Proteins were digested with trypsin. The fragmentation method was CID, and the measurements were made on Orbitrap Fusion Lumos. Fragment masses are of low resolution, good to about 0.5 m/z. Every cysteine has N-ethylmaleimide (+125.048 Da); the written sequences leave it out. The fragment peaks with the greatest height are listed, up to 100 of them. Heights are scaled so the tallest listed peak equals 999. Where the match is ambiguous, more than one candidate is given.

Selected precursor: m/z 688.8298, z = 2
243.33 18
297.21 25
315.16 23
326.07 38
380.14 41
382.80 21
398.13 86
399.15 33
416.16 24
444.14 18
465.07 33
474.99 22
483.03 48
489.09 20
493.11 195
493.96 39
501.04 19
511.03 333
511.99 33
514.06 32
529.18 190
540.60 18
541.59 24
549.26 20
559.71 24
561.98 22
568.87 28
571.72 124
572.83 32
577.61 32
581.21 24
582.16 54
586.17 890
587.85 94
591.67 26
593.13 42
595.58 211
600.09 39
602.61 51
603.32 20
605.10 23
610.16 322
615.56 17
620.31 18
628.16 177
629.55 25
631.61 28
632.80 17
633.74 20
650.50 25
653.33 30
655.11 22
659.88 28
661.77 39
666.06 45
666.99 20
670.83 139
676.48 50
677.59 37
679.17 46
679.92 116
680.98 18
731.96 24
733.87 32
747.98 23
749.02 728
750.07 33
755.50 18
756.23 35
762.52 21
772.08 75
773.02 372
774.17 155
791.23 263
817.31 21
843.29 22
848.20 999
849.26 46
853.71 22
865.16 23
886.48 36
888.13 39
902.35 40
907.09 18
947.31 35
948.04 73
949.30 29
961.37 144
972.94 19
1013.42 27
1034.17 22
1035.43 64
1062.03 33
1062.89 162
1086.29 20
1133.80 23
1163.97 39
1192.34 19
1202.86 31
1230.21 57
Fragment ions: y3 = 489.09; y4 = 586.17; y5 = 749.02; y6 = 848.20; y7 = 961.37; y9(2+) = 595.58; b4 = 416.16; b5 = 529.18; b6 = 628.16; b7 = 791.23; b4-H2O = 398.13; b5-H2O = 511.03; b6-H2O = 610.16; prec-H2O(2+) = 679.92; y5+i = 750.07; y6+i = 849.26
Best hit: EGQTIVYPCNK (confidence 99%)
Molecular formula: C60H93N15O20S; Monoisotopic mass: 1375.6442 Da; Intensity explained: 56%; Bond coverage: 6 of 10; Precursor neutral mass: 1375.645 Da